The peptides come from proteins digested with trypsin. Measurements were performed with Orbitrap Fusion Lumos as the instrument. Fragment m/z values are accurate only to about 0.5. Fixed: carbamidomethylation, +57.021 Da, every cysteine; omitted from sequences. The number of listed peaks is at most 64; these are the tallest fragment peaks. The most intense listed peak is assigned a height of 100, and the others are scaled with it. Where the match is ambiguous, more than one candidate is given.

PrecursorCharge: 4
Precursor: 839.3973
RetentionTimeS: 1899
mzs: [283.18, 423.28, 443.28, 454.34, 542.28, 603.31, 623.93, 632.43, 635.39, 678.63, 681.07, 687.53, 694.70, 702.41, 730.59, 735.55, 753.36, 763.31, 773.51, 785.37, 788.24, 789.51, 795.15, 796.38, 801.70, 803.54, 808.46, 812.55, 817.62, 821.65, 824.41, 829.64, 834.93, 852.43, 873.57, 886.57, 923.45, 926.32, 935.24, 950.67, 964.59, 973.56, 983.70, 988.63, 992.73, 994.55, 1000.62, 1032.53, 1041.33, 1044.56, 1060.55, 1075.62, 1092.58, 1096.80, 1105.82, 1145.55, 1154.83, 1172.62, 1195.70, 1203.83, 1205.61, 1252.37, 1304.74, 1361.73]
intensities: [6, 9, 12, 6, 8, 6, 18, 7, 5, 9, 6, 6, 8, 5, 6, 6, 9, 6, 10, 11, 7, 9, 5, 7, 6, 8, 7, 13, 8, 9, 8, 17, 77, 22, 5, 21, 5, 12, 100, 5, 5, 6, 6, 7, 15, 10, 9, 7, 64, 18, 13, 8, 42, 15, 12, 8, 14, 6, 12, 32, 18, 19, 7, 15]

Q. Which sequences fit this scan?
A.
1. M[+15.9949]YPETDVPPVEPDPSDVDRPELLDEKAER (prob. 99%)

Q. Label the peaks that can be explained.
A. 283.18 -> a(2) | 623.93 -> y(16)^3 | 632.43 -> y(5) | 678.63 -> y(11)^2 | 753.36 -> b(6) | 785.37 -> y(13)^2 | 834.93 -> precursor-H2O^4 | 852.43 -> b(7) | 886.57 -> y(15)^2 | 935.24 -> y(16)^2 | 973.56 -> y(8) | 992.73 -> y(17)^2 | 1000.62 -> b(18)^2 | 1041.33 -> y(18)^2 | 1105.82 -> y(19)^2 | 1145.55 -> b(10) | 1154.83 -> y(20)^2 | 1203.83 -> y(21)^2 | 1252.37 -> y(22)^2 | 1304.74 -> b(23)^2

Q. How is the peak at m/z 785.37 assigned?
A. The m/z 785.37 peak is y(13)^2, meaning the last 13 residues (VDRPELLDEKAER), charge 2+.

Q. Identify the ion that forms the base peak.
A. m/z 935.24 corresponds to y(16)^2, i.e. the last 16 residues (PSDVDRPELLDEKAER), charge 2+.